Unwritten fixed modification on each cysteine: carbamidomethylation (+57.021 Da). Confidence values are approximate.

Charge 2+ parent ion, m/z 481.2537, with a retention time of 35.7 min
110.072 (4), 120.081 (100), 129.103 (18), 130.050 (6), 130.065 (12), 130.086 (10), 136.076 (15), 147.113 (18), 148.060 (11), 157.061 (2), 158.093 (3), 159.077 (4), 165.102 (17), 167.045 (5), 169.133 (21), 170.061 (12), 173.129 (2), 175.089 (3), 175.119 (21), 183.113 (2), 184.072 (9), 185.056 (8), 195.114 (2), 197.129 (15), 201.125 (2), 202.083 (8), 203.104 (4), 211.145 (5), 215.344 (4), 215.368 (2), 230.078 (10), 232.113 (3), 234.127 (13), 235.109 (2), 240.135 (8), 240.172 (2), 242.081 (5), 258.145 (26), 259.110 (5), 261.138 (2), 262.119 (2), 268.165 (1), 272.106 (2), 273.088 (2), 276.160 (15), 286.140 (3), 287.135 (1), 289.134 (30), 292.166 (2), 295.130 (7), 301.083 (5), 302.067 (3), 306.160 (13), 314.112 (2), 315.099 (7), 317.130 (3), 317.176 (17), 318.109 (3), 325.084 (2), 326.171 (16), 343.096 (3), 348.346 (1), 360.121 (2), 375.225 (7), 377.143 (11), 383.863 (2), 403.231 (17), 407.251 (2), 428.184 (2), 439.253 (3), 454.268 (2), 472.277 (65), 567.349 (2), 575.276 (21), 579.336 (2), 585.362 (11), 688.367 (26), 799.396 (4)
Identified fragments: 120.081 F immonium | 129.103 y1-H2O | 130.086 y1-NH3 | 147.113 y1 | 202.083 a2 | 230.078 b2 | 258.145 y2-H2O | 326.171 int PVE | 360.121 b3-NH3 | 375.225 y3 | 377.143 b3 | 439.253 int LPVE | 454.268 y4-H2O | 472.277 y4 | 567.349 y5-H2O | 585.362 y5
Match: NDFLPVEK (firm)
Modified residues: none
Precursor error: +1.2 ppm
Intensity explained: 42%
Bonds covered: 5 of 7
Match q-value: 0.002
Source protein: SH3 domain-containing kinase-binding protein 1 (Sh3kbp1, Q8R550)
Taxon: Mus musculus

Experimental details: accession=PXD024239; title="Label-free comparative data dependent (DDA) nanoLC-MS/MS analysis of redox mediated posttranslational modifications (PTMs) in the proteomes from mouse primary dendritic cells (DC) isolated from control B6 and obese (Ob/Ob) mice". Biological source: Mus musculus. enzyme=trypsin. For these measurements the instrument was Q Exactive HF.